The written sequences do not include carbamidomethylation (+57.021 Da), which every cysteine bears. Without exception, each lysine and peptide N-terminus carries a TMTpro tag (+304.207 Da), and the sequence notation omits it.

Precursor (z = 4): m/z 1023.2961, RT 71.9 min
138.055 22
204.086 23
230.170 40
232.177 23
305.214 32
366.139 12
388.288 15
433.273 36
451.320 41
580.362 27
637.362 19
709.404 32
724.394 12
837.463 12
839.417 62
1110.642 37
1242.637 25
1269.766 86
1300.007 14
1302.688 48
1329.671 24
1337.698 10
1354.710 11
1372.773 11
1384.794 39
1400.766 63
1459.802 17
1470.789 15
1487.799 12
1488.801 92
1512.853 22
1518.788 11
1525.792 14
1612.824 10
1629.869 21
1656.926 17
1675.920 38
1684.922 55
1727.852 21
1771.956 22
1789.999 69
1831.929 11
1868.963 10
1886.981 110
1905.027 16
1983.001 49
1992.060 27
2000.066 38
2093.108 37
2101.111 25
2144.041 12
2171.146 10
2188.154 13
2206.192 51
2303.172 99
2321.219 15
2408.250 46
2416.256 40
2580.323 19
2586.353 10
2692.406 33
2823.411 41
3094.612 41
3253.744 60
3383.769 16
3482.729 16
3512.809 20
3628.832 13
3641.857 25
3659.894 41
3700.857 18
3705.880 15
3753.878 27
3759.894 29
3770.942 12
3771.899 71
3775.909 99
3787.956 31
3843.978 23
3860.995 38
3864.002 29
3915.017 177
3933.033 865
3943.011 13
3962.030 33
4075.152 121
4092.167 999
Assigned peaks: cleaved tag at 305.214, b1 at 433.273, y1 at 451.320, y2 at 580.362, b3 at 637.362, y3 at 709.404, b4 at 724.394, y4 at 837.463, b5 at 839.417, y5 at 1269.766, a7 at 1372.773, y6 at 1384.794, b7 at 1400.766, a8 at 1459.802, b8 at 1487.799, y7 at 1512.853, y8 at 1675.920, y9-NH3 at 1771.956, b12-NH3 at 1868.963, y13-NH3 at 2188.154, y14-NH3 at 2303.172, y17-NH3 at 2586.353
Candidate: QGFSDKESPVSDLTSDLYQDKQEEK
How sure: 99%
Modified residues: only the fixed ones
Explained intensity: 15%
Backbone bonds with an ion: 14 of 24
Source protein: Microtubule-associated protein 1B (Map1b, P15205)
Position in protein: 1429-1453
Species: Rattus norvegicus
Precursor neutral mass: 4089.155 Da
Order taken from the database: G2-F3, K6-E7, P9-L17

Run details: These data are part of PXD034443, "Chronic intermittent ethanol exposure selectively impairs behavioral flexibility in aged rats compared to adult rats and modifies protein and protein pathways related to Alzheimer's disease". Sample origin: Rattus norvegicus. Experimental condition: material: hippocampus; time: aged (70 weeks old at start); tmt mix: ethanol gavage and water gavage rats; fraction: 22. Protein cleavage by trypsin. Which instrument? Q Exactive HF.